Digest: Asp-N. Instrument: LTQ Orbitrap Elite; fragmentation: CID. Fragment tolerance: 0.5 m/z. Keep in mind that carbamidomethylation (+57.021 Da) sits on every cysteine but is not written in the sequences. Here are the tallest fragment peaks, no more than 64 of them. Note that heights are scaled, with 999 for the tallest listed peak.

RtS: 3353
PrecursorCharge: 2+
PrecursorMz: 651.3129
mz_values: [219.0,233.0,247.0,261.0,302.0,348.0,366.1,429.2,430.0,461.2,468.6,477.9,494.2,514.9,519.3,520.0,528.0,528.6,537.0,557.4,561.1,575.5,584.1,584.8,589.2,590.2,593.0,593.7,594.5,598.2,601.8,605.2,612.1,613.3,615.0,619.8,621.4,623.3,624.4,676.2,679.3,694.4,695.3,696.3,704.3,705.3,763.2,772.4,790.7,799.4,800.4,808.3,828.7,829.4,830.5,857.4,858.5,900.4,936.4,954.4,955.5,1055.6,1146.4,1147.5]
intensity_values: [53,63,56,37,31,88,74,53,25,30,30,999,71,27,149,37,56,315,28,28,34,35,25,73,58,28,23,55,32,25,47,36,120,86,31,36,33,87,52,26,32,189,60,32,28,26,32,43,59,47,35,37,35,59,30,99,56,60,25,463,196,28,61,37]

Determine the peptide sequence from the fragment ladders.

Taking the precursor at m/z 651.3129 with its charge of 2+, we get a neutral mass of 1300.611 Da.

Stepping through the y ions from the C-terminus, beginning from water plus a proton (19.018):
y? 366.1: +347.1 = residues not identified by this step
y? 494.2: +128.1 = K/Q
y? 623.3: +129.1 = E
y? 694.4: +71.1 = A
y? 857.4: +163.0 = Y
y? 954.4: +97.0 = P
Final y -> MH+: 347.2 = residues not identified by this step

b series, N-terminal residue first, counted from a proton (1.007):
b2 247.0: +246.0 = tentatively D + M, or F + V, or M(+15.99) + V, order unknown
b3 348.0: +101.0 = T
b? 679.3: +331.3 = residues not identified by this step
b? 808.3: +129.0 = E
b? 1146.4: +338.1 = residues not identified by this step
The whole peptide (MH+ - H2O) lies 137.2 above the last b ion, matching H

b 1146.4 plus y 366.1 differs from the neutral mass plus two protons by 209.9 = tentatively L/I + P, order unknown

Reading, N- to C-terminus: <246.0>TPYAE(K/Q)<209.9>H (unresolved stretches are given as masses).

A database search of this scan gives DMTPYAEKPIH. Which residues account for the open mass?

DM weighs 246.067, for the gap of 246.0.
PI weighs 210.137, for the gap of 209.9.
The peptide's calculated mass is 1300.612 Da.

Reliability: 99%
Assignments: 477.9 y8(2+) | 954.4 y8 | 528.6 y9(2+) | 955.5 y8 M+1 | 694.4 y6 | 519.3 y9-18(2+) | 857.4 y7 | 348.0 b3 | 623.3 y5 | 366.1 y3 | 494.2 y4 | 1146.4 b10 | 695.3 y6 M+1 | 247.0 b2 | 858.5 y7 M+1 | 593.7 y10(2+) | 219.0 a2 | 429.2 y7(2+) | 808.3 b7 | 1147.5 b10 M+1 | 605.2 y5-18 | 679.3 b6 | 676.2 y6-18